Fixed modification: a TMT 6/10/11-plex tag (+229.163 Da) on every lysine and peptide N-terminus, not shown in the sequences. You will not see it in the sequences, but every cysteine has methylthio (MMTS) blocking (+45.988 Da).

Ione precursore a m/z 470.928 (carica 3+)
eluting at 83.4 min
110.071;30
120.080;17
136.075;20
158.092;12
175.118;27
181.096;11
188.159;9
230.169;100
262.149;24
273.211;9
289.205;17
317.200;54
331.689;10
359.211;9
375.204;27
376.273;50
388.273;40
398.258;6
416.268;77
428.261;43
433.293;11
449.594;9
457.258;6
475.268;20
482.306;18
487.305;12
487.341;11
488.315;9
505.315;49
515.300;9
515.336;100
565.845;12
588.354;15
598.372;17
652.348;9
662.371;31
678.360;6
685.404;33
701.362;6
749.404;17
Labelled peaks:
376.273 → y1
505.315 → y2
652.348 → y3
749.404 → y4
375.204 → y4(2+)
317.200 → b1
416.268 → b2
515.336 → b3
662.371 → b4
487.305 → y2-H2O
588.354 → y3-CH4SO
685.404 → y4-CH4SO
398.258 → b2-H2O
598.372 → b4-CH4SO
289.205 → a1
388.273 → a2
487.341 → a3
449.594 → precursor-CH4SO(3+)
230.169 → intact tag
Sequence: SVVM[+15.9949]PM[+15.9949]EK
Match confidence: almost certain
Alternatives: n/a
Calculated monoisotopic mass: 1409.7664 Da

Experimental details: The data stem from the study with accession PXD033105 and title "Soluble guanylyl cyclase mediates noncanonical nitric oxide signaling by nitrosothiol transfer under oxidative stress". The study covers Mus musculus and Rattus norvegicus. Proteins were proteolysed with trypsin. Instrument of acquisition: Q Exactive HF.